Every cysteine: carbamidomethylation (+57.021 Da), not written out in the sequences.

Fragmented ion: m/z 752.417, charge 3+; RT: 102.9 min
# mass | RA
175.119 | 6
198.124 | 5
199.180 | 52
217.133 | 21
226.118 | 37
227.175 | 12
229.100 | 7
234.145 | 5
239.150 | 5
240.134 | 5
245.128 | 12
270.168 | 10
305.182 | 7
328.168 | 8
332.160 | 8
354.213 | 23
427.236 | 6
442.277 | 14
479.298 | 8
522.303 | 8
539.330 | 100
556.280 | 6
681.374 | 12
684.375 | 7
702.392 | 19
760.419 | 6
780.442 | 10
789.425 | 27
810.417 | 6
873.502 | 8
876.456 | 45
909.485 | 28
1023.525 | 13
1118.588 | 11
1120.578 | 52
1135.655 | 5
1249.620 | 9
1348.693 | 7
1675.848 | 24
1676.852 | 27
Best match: LIPQKPMVVEPFSSYPPLGR
Confidence: 0.99
Mods: none; Formula: C106H167N25O27S; Theoretical neutral mass: 2254.2184 Da; Protein match: Elongation factor 1-alpha (LOC127358272, A0A8C4GTH8); Species: Dicentrarchus labrax; Measured neutral mass: 2254.229 Da; Order not fixed by the main ion series: P3-K5, P6-V8, P17-G19
What each peak is: 175.119 [y1], 198.124 [internal-PQ-CO], 199.180 [a2], 217.133 [internal-PF-CO], 226.118 [internal-PQ], 227.175 [b2], 229.100 [internal-PM], 245.128 [internal-PF], 270.168 [y5^2], 328.168 [internal-PMV], 332.160 [internal-PFS], 354.213 [internal-PQK], 427.236 [internal-PMVV], 442.277 [y4], 522.303 [y5-NH3], 539.330 [y5], 556.280 [internal-PMVVE], 681.374 [internal-PQKPMV], 702.392 [y6], 789.425 [y7], 876.456 [y8], 1023.525 [y9], 1120.578 [y10], 1135.655 [b10], 1249.620 [y11], 1348.693 [y12], 1675.848 [y15], 1676.852 [y15+i]
Probable co-eluting peptide: IGNTGGMLDNILASK [z=2] - 234.145 [y2], 305.182 [y3], 760.419 [y7], 873.502 [y8], 1118.588 [y11]

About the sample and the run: The sample is from Dicentrarchus labrax. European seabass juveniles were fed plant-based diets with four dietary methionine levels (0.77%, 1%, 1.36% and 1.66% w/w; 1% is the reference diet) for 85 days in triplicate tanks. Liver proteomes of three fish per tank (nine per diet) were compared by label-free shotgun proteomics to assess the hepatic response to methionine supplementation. The sample: material: liver; time: 85 days of feeding. The digesting enzyme was trypsin. Instrument = Q Exactive.